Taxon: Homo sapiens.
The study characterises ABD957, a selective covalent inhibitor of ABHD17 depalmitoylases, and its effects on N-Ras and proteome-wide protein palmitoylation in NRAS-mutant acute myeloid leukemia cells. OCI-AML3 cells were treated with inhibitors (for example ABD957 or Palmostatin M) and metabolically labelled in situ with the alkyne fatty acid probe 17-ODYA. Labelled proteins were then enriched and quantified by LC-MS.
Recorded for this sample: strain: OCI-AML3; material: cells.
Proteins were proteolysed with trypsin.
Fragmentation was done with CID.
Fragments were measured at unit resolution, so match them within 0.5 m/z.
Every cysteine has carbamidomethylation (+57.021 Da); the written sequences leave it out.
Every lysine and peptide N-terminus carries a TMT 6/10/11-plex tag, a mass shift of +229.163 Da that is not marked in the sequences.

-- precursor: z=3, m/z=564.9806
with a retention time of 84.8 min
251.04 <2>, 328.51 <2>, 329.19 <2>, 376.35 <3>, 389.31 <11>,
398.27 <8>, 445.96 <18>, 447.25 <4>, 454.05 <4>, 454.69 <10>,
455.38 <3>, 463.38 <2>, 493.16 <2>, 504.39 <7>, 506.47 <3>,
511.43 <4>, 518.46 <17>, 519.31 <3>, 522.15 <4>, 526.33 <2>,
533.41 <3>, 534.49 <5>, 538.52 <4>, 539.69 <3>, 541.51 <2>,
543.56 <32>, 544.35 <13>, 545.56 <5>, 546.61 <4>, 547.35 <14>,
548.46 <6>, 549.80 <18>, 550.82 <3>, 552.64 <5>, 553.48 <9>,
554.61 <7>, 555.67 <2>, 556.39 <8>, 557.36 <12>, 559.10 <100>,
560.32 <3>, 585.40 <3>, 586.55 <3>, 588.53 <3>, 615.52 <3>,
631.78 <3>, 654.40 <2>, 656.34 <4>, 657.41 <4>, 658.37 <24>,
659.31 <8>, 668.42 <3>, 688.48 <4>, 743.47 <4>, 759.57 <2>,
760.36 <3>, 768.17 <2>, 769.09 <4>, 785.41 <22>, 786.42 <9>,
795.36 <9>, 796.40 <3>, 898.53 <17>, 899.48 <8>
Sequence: VQQAELHTGS(+27.99)LPR (0.65); VQQAELHT(+27.99)GSLPR (0.20); other (0.15)
Protein: Acetyl-CoA carboxylase 1 (ACACA, Q13085)
Protein positions: 826-838
Protein's organism: Homo sapiens
Peak labels under the best match: 559.10: parent-H2O^3, 658.37: y6, 785.41: b5, 445.96: y8-H2O^2, 898.53: b6, 518.46: b7^2, 557.36: y5, 389.31: y7-H2O^2, 454.69: y8^2, 795.36: y7, 786.42: b5 isotope, 899.48: b6 isotope, 398.27: y7^2, 659.31: y6 isotope, 656.34: b4, 585.40: b3, 796.40: y7 isotope, 329.19: b1